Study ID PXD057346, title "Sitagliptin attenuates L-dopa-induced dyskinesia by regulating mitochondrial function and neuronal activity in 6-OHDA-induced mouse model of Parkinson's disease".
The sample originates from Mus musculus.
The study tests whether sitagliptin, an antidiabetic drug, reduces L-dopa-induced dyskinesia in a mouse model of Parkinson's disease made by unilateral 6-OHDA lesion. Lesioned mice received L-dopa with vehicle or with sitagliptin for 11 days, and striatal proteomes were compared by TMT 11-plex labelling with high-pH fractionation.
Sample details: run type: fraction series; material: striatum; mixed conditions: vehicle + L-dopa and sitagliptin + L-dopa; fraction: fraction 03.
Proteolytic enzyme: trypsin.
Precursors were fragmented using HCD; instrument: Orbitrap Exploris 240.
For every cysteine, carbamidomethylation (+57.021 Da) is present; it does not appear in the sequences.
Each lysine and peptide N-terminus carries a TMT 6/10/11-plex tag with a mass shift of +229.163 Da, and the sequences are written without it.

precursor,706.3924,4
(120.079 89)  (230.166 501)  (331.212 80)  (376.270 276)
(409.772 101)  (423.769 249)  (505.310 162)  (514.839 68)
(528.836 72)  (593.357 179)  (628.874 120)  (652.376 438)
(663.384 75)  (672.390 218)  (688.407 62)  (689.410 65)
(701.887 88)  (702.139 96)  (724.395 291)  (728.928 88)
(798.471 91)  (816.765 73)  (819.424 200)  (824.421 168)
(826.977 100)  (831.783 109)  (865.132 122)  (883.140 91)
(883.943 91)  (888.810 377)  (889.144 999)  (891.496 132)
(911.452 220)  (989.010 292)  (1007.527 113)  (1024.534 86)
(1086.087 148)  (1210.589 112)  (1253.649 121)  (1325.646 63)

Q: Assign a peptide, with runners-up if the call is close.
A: TTGKPIEASIRGELSGDFEK (99%)

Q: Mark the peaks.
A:
230.166  cleaved tag
652.376  y3
989.010  y16(2+)
724.395  b17(3+)
376.270  y1
423.769  b4(2+)
911.452  y6
672.390  b9(2+)
819.424  y13(2+)
593.357  b7(2+)
824.421  y5
505.310  y2
1086.087  b17(2+)
891.496  b13-NH3(2+)
628.874  b8(2+)
1210.589  y9
826.977  b12-NH3(2+)
702.139  precursor-NH3(4+)
798.471  b11-NH3(2+)
883.943  y14(2+)
120.079  immonium F
728.928  b10(2+)
701.887  precursor-H2O(4+)
1024.534  y7
331.212  b1
663.384  b9-H2O(2+)
528.836  b6(2+)

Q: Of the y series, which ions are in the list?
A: y1, y2, y3, y5, y6, y7, y9, y13, y14 and y16.